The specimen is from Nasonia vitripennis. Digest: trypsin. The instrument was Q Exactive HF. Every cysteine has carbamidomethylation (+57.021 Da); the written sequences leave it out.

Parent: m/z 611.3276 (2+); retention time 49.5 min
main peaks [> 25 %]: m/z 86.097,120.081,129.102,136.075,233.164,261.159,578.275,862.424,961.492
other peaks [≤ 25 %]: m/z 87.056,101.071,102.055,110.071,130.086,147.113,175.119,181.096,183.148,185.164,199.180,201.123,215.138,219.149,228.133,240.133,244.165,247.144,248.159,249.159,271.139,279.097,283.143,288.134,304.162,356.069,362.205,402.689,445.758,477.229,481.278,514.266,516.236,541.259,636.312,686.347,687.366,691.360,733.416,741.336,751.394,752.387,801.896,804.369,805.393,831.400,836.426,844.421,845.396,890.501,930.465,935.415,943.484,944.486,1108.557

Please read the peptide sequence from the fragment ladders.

The 2+ precursor at m/z 611.3276 corresponds to a neutral mass of 1220.641 Da.

The y-ion series, read from the C-terminus, with a start of 19.018 (water plus a proton):
y1 147.113: +128.095 = K
y2 248.159: +101.046 = T
y3 362.205: +114.046 = N
y4 477.229: +115.024 = D
y5 578.275: +101.046 = T
y6 691.360: +113.085 = L/I
y8 862.424: +171.064 = possibly G + N (order not shown)
y9 961.492: +99.068 = V
y10 1108.557: +147.065 = F
From the last y ion to the whole peptide (MH+): 113.09 = L/I

From these steps alone: LFV<gap 171.064>LTDNTK. I and L are not distinguished.

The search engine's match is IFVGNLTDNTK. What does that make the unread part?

The gap of 171.064 is GN, calculated 171.064.
The peptide's calculated mass is 1220.640 Da.

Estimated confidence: 99%
Matched peaks: Imm-L/I (86.097), Imm-N (87.056), Imm-F (120.081), y1-H2O (129.102), y1-NH3 (130.086), y1 (147.113), internal LT (215.138), internal FV-CO (219.149), internal NL (228.133), a2 (233.164), internal FV (247.144), y2 (248.159), b2 (261.159), internal VGN (271.139), y3 (362.205), y4 (477.229), b5-NH3 (514.266), y5 (578.275), y6 (691.360), y8-H2O (844.421), y8-NH3 (845.396), y8 (862.424), y9-H2O (943.484), y9 (961.492), y10 (1108.557)